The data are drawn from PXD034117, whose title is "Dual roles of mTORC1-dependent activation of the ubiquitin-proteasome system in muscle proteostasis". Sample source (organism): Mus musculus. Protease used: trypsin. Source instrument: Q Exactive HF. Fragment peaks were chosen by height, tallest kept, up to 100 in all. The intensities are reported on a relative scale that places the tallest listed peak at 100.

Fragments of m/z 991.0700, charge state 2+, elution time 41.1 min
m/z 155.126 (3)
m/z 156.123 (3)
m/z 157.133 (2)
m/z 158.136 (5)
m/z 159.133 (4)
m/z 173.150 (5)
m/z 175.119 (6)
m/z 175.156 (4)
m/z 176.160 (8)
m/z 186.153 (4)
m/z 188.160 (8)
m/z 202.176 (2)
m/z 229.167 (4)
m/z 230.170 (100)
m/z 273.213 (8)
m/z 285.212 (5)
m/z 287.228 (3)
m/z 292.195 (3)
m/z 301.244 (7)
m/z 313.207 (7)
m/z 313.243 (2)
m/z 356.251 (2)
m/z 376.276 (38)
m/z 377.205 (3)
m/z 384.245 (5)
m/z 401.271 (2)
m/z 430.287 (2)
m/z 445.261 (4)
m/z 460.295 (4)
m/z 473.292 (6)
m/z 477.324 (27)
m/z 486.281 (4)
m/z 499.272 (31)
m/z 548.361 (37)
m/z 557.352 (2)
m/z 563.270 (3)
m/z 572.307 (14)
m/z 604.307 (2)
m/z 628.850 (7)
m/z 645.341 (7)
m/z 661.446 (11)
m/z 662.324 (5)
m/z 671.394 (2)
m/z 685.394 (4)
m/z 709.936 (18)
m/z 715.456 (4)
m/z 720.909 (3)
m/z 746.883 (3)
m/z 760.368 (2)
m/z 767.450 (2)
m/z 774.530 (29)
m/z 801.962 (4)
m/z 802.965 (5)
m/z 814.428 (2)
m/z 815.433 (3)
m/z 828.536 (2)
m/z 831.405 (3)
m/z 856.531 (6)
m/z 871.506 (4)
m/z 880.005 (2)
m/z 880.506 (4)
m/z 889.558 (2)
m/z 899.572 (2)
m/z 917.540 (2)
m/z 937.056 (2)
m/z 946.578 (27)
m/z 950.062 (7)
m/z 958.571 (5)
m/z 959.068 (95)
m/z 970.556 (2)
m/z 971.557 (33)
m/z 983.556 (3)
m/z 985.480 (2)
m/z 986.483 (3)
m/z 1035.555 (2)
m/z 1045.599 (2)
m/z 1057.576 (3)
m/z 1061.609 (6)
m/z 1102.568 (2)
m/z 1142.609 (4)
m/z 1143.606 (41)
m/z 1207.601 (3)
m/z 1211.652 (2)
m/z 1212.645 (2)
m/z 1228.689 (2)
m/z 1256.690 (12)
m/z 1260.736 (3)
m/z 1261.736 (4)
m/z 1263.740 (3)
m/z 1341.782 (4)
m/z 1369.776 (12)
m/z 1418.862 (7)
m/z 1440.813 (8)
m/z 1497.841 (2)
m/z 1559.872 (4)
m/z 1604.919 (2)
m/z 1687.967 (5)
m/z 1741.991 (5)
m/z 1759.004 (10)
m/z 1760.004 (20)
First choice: [TMT6plex]-M[Oxidation]ADK[TMT6plex]DGDLIATK[TMT6plex] (prob. 0.99)
Formula: C77[13C]12H152N17[15N]3O27S
Calculated mass: 1980.1170 Da
Precursor mass error: +4.3 ppm
Backbone bonds with an ion: 11 of 11
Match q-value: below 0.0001
Source protein: Calumenin (Calu, O35887)
Protein positions: 162-173
Measured neutral mass: 1980.125 Da
Fragment assignments: y1 376.276; y2 477.324; y3 548.361; y4 661.446; y5 774.530; y6 889.558; y7 946.578; y8 1061.609; y9 1418.862; y9++ 709.936; y10++ 767.450; y11 1604.919; y11++ 802.965; b1 377.205; b3 563.270; b5 1035.555; b7 1207.601; b7++ 604.307; y2-NH3 460.295; b2-CH4SO 384.245; b3-CH4SO 499.272; b4-CH4SO 856.531; b5-CH4SO 971.557; b7-CH4SO 1143.606; b8-CH4SO 1256.690; b9-CH4SO 1369.776; b10-CH4SO 1440.813; precursor-CH4SO++ 959.068; internal DK[TMT6plex]DG 645.341; tag ion 230.170